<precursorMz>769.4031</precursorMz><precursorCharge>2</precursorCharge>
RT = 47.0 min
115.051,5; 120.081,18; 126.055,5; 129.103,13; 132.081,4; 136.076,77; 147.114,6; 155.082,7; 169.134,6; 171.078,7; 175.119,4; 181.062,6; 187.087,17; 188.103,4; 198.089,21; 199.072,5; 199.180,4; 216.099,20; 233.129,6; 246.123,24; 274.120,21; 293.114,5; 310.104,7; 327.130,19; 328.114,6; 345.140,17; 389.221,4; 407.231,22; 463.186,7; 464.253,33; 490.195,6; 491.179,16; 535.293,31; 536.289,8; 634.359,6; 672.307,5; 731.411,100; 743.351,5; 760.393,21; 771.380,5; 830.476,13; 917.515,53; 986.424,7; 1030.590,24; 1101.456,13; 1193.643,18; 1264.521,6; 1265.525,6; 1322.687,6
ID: QSEYLSVPVAGPYK
How sure: 0.99
Modified residues: none
Formula: C71H108N16O22
Calculated mass: 1536.7824 Da
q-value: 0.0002
Species: Dictyostelium discoideum
Neutral mass: 1536.792 Da
Residues the ladder does not order: Q1-S2, P12-Y13
Interpreted peaks:
y7	731.41
imm Y	136.08
y9	917.52
y4	464.25
y5	535.29
y10	1030.59
y3	407.23
b2-H2O	198.09
precursor-H2O²⁺	760.39
b2	216.10
b3-H2O	327.13
y11	1193.64
b3	345.14
b4-NH3	491.18
y1-H2O	129.10
y8	830.48
internal GP	155.08
y1	147.11
y6	634.36
b3-NH3	328.11
y12	1322.69
b4-H2O	490.20
internal EY	293.11
b2-NH3	199.07
y3-H2O	389.22
a2	188.10

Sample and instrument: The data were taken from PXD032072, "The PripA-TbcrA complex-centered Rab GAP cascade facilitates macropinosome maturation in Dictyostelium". In terms of species, the sample is from Dictyostelium discoideum. Peptides were produced with trypsin as the protease. Instrument: Q Exactive, HCD.